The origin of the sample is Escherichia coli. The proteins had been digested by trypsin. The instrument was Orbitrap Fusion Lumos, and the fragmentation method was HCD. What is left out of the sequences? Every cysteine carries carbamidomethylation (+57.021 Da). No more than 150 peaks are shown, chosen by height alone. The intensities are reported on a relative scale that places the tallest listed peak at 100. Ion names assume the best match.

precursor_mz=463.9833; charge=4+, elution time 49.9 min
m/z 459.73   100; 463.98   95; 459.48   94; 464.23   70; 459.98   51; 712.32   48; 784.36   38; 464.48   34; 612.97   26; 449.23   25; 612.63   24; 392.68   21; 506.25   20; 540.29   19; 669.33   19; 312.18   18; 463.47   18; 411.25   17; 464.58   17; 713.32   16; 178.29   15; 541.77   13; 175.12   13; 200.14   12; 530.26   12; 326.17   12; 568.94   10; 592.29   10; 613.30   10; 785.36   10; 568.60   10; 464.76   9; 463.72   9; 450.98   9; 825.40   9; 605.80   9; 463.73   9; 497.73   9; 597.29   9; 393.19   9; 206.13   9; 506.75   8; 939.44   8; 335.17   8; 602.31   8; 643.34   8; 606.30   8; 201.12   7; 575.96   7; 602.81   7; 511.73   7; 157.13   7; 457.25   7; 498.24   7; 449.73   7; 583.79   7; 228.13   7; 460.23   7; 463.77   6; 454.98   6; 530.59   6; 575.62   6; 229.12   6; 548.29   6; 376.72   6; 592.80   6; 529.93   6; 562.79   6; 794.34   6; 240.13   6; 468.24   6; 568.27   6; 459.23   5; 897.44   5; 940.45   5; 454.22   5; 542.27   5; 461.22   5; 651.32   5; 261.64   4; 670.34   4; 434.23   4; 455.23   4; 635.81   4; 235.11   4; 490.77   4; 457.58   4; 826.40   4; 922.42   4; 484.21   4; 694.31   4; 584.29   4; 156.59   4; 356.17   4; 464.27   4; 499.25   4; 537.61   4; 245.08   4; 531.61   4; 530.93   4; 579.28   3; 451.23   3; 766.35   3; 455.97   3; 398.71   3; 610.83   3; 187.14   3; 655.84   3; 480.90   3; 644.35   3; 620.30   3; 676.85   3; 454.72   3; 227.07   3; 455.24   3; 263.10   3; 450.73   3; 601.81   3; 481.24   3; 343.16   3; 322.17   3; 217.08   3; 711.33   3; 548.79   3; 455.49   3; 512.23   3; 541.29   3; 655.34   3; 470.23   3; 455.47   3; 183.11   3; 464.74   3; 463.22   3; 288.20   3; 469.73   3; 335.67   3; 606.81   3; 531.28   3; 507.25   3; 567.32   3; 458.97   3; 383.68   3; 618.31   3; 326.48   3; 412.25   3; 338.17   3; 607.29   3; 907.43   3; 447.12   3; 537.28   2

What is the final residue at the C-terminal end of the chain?
R (arginine).

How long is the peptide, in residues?
Residue count: 15.

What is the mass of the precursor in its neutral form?
It comes to 1851.904 Da, via (m/z − 1.00728) × 4.

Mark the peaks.
y1 (175.12), y2 (312.18), y2^2+ (156.59), y3 (411.25), y3^2+ (206.13), y4 (540.29), y5 (669.33), y5^2+ (335.17), y6 (784.36), y6^2+ (392.68), y7 (897.44), y7^2+ (449.23), y8^2+ (506.25), y9^2+ (562.79), y10^2+ (620.30), y11^2+ (676.85), y13^3+ (537.28), y14^3+ (575.62), y4-18^2+ (261.64), y5-18 (651.32), y5-18^2+ (326.17), y6-18 (766.35), y6-18^2+ (383.68), y8-17^2+ (497.73), b2-17 (227.07), b4-17 (484.21), b5-17 (597.29), b6-18 (711.33), b6-17 (712.32), b6-18^2+ (356.17), b7-17 (825.40), b8-17 (939.44), b8-18^2+ (469.73), b8-17^2+ (470.23), b10-18^2+ (583.79), parent-18^4+ (459.48), parent-17^4+ (459.73), parent^4+ (463.98), parent^3+ (618.31), int IN-28 (200.14), int LD-28 (201.12), int DE-28 (217.08), int IN (228.13), int LD (229.12), int DE (245.08), int DIN (343.16), y5^2+ 13C (335.67), y6^2+ 13C (393.19), y3 13C (412.25), y7^2+ 13C (449.73), parent-17^4+ 13C (459.98), parent-17^4+ 13C2 (460.23), parent^4+ 13C (464.23), parent^4+ 13C2 (464.48), parent^4+ 13C3 (464.74), y8-17^2+ 13C (498.24), y8^2+ 13C (506.75), y8^2+ 13C2 (507.25), y13^3+ 13C (537.61), y4 13C (541.29), y14^3+ 13C (575.96), b10-18^2+ 13C (584.29), y5 13C (670.34), b6-17 13C (713.32), y6 13C (785.36), b7-17 13C (826.40), b8-17 13C (940.45)

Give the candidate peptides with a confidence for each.
QDEKLDINIDEEVHR, probability 99%

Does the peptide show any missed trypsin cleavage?
Missed cleavages: 1; C-terminal to K4.

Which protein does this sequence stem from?
Acetyl-coenzyme A carboxylase carboxyl transferase subunit alpha (accA, P0ABD6), residues 28 to 42.

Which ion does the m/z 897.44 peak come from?
m/z 897.44 represents y7, namely the last 7 residues (IDEEVHR), charge 1+.